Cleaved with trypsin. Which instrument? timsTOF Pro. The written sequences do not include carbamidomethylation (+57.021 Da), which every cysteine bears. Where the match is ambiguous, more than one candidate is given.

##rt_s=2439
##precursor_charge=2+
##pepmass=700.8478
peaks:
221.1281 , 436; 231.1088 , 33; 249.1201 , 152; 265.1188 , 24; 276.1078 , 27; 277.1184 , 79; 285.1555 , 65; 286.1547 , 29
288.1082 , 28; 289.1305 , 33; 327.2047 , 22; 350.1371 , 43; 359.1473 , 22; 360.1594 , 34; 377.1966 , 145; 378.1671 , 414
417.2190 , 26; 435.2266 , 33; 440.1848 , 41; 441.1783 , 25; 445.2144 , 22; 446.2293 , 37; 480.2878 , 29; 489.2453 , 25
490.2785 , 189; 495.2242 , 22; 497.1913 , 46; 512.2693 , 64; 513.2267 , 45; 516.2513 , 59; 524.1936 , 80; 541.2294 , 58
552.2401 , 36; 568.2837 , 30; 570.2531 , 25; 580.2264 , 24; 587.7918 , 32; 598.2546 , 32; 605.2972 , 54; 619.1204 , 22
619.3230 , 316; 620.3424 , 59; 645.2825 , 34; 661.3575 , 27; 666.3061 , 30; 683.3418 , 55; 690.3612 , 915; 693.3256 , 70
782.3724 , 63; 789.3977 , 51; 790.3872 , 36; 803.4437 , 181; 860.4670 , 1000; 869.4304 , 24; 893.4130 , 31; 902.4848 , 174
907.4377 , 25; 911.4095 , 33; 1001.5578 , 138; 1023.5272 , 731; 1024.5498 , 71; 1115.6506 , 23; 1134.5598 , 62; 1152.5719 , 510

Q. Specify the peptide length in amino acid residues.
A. The peptide is 12 residues long.

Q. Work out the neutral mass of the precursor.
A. That works out to 1399.681 Da: (m/z − 1.00728) × 2.

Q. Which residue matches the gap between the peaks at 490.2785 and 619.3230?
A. The interval measures 129.0445 and matches glutamate (E), residue mass 129.0426.

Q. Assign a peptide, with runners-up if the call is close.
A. TFEYGLAEIAMR, confident

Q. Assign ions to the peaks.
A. y3 = 377.1966; y4 = 490.2785; y5 = 619.3230; y6 = 690.3612; y7 = 803.4437; y8 = 860.4670; y9 = 1023.5272; y9++ = 512.2693; y10 = 1152.5719; b2 = 249.1201; b3 = 378.1671; b4 = 541.2294; b5 = 598.2546; b7 = 782.3724; b8 = 911.4095; y2-NH3 = 289.1305; y10-H2O = 1134.5598; b3-H2O = 360.1594; b6-H2O = 693.3256; a2 = 221.1281; a5 = 570.2531; int. FE = 277.1184; int. EYG = 350.1371; int. FEY = 440.1848; int. EIAM = 445.2144

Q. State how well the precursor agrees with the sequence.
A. The computed m/z is 700.8476; the error is therefore +0.3 ppm.

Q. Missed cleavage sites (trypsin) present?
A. Missed sites: 0.